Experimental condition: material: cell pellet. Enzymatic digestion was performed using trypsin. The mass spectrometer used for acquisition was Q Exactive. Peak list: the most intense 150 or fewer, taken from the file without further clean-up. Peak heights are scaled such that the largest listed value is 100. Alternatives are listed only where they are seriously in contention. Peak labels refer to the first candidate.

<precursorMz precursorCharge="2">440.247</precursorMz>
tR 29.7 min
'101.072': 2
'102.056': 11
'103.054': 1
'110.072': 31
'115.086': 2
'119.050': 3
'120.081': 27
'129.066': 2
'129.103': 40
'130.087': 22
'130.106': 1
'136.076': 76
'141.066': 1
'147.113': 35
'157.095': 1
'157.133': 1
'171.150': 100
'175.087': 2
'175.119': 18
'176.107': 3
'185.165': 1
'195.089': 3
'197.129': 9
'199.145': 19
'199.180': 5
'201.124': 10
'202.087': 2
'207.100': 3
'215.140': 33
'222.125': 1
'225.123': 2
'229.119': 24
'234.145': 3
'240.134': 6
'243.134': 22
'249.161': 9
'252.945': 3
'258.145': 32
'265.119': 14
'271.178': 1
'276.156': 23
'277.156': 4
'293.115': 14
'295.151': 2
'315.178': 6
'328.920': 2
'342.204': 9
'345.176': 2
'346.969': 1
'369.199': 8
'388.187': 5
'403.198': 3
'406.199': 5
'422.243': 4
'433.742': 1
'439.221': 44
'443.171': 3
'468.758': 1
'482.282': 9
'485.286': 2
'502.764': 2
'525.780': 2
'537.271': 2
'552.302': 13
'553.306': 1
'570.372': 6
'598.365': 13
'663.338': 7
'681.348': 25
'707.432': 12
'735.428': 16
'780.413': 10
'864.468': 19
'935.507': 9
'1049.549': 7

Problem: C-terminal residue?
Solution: Lysine [K].

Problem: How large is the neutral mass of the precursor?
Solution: Applying (m/z − 1.00728) × 2 yields 878.479 Da.

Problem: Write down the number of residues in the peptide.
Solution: It contains 7 residues.

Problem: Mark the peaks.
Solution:
y1 +K: 147.113
y2 +E: 276.156
y4 +IY: 552.302
y5 +E: 681.348
y6 +V: 780.413
b2 +VV: 199.145
y1-H2O: 129.103
y1-NH3: 130.087
y2-H2O: 258.145
y5-H2O: 663.338
a2: 171.150
int(VE-CO): 201.124
int(EI-CO): 215.140
int(EI-H2O): 225.123
int(VE): 229.119
int(EI): 243.134
int(IY-CO): 249.161
int(YE-CO): 265.119
int(IY): 277.156
int(YE): 293.115
int(VEI): 342.204
int(EIY-H2O): 388.187
int(EIY): 406.199
imm(E): 102.056
imm(Y): 136.076
y1-H2O+i: 130.106
y4+i: 553.306

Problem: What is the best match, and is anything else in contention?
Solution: VVEIYEK
Confidence: 99%
Likely interfering peptide: RVTQLHEANPMLGHR (4+, m/z 440.49): y1 175.119, y3 369.199, y4 482.282, b4 485.286, b5 598.365, b6 735.428, b7 864.468, b8 935.507, b9 1049.549